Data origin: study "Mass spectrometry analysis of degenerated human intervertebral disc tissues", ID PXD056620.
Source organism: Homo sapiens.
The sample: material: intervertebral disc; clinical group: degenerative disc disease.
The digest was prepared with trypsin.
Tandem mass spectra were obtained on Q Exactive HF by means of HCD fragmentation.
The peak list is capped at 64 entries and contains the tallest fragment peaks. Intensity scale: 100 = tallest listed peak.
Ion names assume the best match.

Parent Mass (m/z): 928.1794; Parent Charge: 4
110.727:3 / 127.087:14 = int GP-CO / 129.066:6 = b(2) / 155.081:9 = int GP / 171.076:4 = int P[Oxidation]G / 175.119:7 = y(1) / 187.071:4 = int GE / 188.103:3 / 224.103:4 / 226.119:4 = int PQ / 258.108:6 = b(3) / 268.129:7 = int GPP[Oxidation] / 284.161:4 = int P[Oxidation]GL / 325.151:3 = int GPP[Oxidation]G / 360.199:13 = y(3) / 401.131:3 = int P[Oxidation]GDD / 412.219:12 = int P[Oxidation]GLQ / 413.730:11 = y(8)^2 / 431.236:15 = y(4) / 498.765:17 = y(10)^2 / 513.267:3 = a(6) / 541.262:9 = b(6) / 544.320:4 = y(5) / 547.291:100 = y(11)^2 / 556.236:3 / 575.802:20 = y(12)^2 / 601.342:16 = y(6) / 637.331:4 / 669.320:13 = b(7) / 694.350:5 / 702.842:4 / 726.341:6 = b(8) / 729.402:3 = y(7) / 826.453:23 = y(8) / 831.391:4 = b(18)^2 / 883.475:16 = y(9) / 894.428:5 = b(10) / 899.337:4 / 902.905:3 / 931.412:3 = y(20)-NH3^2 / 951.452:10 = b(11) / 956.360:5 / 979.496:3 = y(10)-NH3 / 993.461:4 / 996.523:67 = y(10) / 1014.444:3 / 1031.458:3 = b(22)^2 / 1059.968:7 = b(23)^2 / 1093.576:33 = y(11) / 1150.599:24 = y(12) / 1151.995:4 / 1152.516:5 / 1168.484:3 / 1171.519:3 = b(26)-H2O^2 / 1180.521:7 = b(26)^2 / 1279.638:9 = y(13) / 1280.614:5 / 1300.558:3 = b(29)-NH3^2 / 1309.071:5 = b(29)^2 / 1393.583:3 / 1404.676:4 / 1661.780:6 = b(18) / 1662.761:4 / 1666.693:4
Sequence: AGEP[Oxidation]GLQGPAGPP[Oxidation]GEKGEP[Oxidation]GDDGPSGAEGPP[Oxidation]GPQGLAGQR - moderate
Neutral mass: 3708.688 Da